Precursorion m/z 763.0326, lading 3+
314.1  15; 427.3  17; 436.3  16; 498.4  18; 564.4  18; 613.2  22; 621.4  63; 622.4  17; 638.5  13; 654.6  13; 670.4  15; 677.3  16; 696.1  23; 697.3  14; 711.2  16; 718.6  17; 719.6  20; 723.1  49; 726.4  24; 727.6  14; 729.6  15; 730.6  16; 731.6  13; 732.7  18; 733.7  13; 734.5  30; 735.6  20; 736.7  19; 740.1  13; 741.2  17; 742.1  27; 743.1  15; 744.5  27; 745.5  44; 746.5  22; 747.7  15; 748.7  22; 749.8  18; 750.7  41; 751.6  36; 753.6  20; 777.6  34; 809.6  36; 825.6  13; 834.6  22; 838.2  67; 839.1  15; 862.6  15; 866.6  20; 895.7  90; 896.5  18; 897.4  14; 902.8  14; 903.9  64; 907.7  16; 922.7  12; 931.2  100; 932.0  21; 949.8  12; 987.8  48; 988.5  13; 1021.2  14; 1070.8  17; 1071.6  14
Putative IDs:
1. (ac)-GDVLADGPSTDLGELALGQNM(ox)R 40%
2. anything else 60%
Fragment ions: 931.2 (y18++), 895.7 (y17++), 838.2 (y16++), 621.4 (y5), 987.8 (y19++), 809.6 (y15++), 777.6 (b16++), 734.5 (y6), 742.1 (b15++), 498.4 (b5), 564.4 (y4), 427.3 (b4), 622.4 (y5 iso1), 436.3 (y3), 670.4 (b7), 314.1 (b3), 862.6 (b18++)

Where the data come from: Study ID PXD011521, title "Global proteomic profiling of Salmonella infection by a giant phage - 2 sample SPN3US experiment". Enzymatic digestion was performed using trypsin. Instrument of acquisition: LTQ Orbitrap Velos. Fragments were measured at unit resolution, so match them within 0.5 m/z.